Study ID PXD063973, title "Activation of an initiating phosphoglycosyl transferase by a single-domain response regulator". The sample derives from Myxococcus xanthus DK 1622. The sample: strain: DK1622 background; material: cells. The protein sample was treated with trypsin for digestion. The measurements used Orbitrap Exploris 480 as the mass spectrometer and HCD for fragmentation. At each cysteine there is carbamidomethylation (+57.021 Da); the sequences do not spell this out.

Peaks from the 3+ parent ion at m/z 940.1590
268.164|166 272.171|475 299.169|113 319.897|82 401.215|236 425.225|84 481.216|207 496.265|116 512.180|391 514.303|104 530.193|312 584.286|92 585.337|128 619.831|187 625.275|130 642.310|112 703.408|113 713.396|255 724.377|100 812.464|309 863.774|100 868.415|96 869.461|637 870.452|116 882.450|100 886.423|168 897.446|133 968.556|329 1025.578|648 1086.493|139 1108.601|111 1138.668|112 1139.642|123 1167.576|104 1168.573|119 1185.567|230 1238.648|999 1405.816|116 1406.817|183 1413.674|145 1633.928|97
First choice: VEVPADSTSPTTPMPVAIGGVVQALEPR - high
Formula: C123H204N32O41S; Theoretical neutral mass: 2817.4582 Da; Intensity explained: 47%; Cleavages seen: 12 of 27; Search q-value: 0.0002; Protein: Serine/threonine-protein kinase pkn6 (pkn6, P54738); Protein positions: 355-382; Organism: Myxococcus xanthus; Order taken from the database: V1-S9, P10-T12, P13-M14, P15-A17, G20-V21, P27-R28
Fragment assignments: 272.17 = y2, 401.22 = y3, 514.30 = y4, 585.34 = y5, 713.40 = y6, 812.46 = y7, 968.56 = y9, 1025.58 = y10, 1138.67 = y11, 1405.82 = y14, 703.41 = y14++, 1633.93 = y16, 886.42 = b9, 1185.57 = b12, 1413.67 = b14, 868.42 = b9-H2O, 268.16 = internal-VPA, 425.23 = internal-PMPV, 1406.82 = y14 isotope